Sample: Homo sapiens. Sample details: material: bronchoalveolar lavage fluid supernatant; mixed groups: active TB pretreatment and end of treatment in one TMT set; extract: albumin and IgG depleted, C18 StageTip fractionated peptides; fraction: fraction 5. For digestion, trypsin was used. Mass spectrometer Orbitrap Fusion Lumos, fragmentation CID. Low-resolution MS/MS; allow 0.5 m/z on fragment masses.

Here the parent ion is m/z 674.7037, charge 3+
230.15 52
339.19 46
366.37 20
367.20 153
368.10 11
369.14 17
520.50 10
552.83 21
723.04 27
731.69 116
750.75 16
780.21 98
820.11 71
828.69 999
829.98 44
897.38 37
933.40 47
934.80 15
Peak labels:
828.69  y14^2
367.20  b1
731.69  y12^2
780.21  y13^2
339.19  a1
552.83  y14^3
369.14  y3
368.10  b1 isotope
Possible identities:
#1 (tmt)-HPPPPPFQNQQRPPR (90%)
PTMs: a TMT 6/10/11-plex tag on the N-terminus | Calculated monoisotopic mass: 2021.0911 Da | Precursor error: -0.9 ppm | Matched intensity: 81% | Backbone bonds with an ion: 4 of 14 | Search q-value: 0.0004 | Taxon: Homo sapiens | Order not shown by the fragments: P4-R12, P13-R15